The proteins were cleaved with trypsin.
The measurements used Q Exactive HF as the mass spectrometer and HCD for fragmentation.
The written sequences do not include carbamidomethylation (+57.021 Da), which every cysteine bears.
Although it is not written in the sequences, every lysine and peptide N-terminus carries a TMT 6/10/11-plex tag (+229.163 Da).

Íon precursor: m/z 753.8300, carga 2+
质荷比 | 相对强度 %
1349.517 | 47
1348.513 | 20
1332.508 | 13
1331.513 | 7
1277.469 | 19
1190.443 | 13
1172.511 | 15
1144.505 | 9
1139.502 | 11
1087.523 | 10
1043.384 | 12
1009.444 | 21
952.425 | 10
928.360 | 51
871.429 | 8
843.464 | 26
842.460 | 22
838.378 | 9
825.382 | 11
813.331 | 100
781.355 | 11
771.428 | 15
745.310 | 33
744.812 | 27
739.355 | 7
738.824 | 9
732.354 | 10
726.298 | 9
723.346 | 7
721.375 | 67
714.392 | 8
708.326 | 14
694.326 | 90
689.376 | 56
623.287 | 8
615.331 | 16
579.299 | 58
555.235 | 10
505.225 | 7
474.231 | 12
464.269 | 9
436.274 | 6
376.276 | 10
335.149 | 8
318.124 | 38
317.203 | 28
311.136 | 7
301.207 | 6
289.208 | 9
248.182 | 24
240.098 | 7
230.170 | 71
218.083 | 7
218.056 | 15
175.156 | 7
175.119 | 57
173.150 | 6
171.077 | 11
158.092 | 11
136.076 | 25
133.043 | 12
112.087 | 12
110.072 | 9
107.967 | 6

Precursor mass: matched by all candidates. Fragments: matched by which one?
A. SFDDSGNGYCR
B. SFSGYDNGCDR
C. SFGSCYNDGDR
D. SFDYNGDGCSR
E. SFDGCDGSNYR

A, i.e. SFDDSGNGYCR. Matched b and y ions stand at 16 for A, 5 for B, 5 for C, 7 for D and 7 for E.

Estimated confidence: almost certain, 99%
Fragment assignments:
  175.119 y1+
  335.149 y2+
  555.235 y4+
  726.298 y6+
  813.331 y7+
  928.360 y8+
  1043.384 y9+
  317.203 b1+
  464.269 b2+
  579.299 b3+
  694.326 b4+
  781.355 b5+
  838.378 b6+
  952.425 b7+
  1009.444 b8+
  1172.511 b9+
  158.092 y1-NH3+
  318.124 y2-NH3+
  289.208 a1+
  436.274 a2+
  1144.505 a9+
  745.310 p-NH3++
  112.087 imm R-NH3
  133.043 imm C(cam)
  136.076 imm Y
  230.170 tag ion